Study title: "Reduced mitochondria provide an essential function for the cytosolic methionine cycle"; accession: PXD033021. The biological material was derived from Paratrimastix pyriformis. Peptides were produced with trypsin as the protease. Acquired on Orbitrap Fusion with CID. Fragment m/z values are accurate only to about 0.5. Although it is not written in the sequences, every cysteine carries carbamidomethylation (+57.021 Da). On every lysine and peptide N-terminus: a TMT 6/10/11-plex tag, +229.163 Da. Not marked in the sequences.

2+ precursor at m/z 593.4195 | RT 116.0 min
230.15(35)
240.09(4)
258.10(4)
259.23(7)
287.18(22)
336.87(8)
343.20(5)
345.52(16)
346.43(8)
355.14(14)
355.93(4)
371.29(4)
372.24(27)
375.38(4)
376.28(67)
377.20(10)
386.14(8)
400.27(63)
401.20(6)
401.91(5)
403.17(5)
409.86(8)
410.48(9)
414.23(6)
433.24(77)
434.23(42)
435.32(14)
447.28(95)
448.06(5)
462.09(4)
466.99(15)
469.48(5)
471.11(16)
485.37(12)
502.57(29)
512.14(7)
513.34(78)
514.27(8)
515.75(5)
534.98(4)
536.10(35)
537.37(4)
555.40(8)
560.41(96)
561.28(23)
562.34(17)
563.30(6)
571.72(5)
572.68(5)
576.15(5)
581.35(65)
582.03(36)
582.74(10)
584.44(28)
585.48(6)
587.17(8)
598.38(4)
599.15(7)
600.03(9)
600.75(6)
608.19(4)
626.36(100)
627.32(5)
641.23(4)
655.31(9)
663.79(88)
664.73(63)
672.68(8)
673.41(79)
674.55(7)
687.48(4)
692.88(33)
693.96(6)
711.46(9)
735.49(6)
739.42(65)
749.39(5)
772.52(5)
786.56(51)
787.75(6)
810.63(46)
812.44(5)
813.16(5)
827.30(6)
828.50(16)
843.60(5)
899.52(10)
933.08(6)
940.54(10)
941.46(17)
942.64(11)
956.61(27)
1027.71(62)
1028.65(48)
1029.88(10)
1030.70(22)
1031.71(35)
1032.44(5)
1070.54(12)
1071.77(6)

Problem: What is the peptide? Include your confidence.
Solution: LAVLLAK (prob. 0.95)

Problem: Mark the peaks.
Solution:
376.28 y1
447.28 y2
560.41 y3
673.41 y4
772.52 y5
843.60 y6
343.20 b1
414.23 b2
513.34 b3
626.36 b4
739.42 b5
810.63 b6
485.37 a3
598.38 a4
711.46 a5
584.44 precursor-H2O++
377.20 y1 iso1
514.27 b3 iso1
561.28 y3 iso1
627.32 b4 iso1
674.55 y4 iso1

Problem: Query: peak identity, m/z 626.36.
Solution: Ion b4 is the peak at m/z 626.36: the first 4 residues (LAVL), charge 1+.

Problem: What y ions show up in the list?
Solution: y1, y2, y3, y4, y5 and y6.